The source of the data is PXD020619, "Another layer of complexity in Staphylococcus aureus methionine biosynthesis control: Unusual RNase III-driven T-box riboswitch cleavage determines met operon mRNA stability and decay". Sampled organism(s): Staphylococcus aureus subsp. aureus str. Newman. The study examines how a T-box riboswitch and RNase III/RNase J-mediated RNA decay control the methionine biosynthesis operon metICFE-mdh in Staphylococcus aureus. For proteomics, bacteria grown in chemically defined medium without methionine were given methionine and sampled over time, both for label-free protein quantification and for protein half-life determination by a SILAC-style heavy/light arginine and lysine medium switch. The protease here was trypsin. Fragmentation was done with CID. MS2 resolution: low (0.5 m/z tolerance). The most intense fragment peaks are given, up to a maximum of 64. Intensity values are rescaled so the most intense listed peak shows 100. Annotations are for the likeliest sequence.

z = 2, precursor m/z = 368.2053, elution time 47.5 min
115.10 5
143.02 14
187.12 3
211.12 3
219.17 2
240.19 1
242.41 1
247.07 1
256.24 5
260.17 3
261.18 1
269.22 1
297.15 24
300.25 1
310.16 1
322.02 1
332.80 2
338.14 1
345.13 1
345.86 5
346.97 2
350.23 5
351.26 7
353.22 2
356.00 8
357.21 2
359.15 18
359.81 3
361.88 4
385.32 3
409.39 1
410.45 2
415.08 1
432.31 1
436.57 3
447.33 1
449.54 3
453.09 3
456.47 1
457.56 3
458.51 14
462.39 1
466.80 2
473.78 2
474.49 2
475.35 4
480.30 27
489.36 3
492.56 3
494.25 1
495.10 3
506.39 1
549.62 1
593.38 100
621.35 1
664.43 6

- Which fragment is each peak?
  [(115.10, "a(2)"), (143.02, "b(2)"), (187.12, "y(2)-17"), (256.24, "b(3)"), (297.15, "y(5)^2"), (332.80, "y(6)^2"), (351.26, "y(3)"), (359.15, "precursor-18^2"), (385.32, "b(4)"), (480.30, "y(4)"), (593.38, "y(5)"), (664.43, "y(6)")]

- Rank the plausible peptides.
  AAIEFGK
Certainty: very strong, 98%
Could also be: nothing close

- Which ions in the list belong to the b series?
  b2, b3 and b4.

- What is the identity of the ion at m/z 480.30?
  Ion y(4) is the peak at m/z 480.30: the last 4 residues (EFGK), charge 1+.

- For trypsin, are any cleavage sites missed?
  No.